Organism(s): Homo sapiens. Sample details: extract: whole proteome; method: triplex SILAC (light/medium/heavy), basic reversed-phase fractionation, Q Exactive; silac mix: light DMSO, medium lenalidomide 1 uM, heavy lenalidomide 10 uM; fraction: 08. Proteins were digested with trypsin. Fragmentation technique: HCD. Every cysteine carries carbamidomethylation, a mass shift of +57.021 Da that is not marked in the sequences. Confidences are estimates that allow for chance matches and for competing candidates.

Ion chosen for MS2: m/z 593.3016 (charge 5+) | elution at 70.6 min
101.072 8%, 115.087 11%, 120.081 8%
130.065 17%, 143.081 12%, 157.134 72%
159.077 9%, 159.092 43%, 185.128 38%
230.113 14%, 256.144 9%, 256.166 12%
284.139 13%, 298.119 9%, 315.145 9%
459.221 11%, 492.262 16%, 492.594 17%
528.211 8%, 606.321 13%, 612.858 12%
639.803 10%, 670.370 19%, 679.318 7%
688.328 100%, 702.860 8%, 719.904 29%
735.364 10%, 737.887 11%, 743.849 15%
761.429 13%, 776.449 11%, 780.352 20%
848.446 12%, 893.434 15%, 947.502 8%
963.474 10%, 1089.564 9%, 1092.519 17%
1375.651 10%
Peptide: ALAAADPHKADLVWQPWEDLESSREK
Confidence: 0.90
Competing matches: none in contention
Modifications: none | Calculated mass: 2961.4621 Da | Cleavages seen: 9 of 25 | Protein match: Mitotic deacetylase-associated SANT domain protein (MIDEAS, Q6PJG2) | Location: 740-765 | Neutral mass: 2961.472 Da | Order not fixed by the main ion series: A1-L2, A4-Q15, S22-K26
Explained peaks: 101.072 is immonium Q, 115.087 is int. AA-CO, 143.081 is int. AA, 157.134 is a2, 159.092 is immonium W, 185.128 is b2, 256.144 is int. PW-CO, 256.166 is b3, 284.139 is int. PW, 315.145 is int. WQ, 459.221 is y11(3+), 528.211 is int. PWED, 606.321 is y5, 639.803 is y10(2+), 679.318 is y11-H2O(2+), 688.328 is y11(2+), 735.364 is y6, 743.849 is y12-NH3(2+), 848.446 is y7, 963.474 is y8, 1092.519 is y9, 1375.651 is y11